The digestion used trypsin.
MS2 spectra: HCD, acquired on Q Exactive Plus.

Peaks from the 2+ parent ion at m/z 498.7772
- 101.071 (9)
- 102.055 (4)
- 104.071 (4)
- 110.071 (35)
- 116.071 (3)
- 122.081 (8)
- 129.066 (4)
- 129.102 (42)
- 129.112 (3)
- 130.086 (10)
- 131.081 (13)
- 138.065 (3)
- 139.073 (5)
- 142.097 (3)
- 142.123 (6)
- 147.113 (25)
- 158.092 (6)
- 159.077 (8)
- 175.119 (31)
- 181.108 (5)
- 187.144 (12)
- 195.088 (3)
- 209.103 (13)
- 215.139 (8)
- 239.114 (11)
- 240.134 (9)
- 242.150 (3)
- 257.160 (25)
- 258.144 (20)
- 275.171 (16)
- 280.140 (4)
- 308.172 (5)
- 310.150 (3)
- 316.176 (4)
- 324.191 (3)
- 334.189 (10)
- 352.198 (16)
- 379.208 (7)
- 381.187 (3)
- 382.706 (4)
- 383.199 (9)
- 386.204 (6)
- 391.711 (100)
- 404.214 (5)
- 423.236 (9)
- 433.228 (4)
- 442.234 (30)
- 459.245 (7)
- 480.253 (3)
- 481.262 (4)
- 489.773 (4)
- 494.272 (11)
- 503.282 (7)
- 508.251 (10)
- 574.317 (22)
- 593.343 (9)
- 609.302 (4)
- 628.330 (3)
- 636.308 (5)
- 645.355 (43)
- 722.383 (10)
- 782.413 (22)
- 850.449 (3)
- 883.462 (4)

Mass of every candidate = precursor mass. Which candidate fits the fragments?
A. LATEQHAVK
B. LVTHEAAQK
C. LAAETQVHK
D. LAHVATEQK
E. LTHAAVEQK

E, which is LTHAAVEQK.

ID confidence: high
Marked peaks:
101.071  imm(Q)
102.055  imm(E)
110.071  imm(H)
129.102  y1-18
130.086  y1-17
147.113  y1
181.108  int. HA-28
187.144  a2
209.103  int. HA
215.139  b2
239.114  int. TH
242.150  int. AAV
257.160  y2-18
258.144  y2-17
275.171  y2
280.140  int. HAA
310.150  int. THA
334.189  b3-18
352.198  b3
379.208  int. HAAV
381.187  int. THAA
382.706  y7-18^2
383.199  y7-17^2
386.204  y3-18
391.711  y7^2
404.214  y3
423.236  b4
433.228  y8-18^2
442.234  y8^2
489.773  parent-18^2
494.272  b5
503.282  y4
574.317  y5
593.343  b6
628.330  y6-17
645.355  y6
722.383  b7
782.413  y7
883.462  y8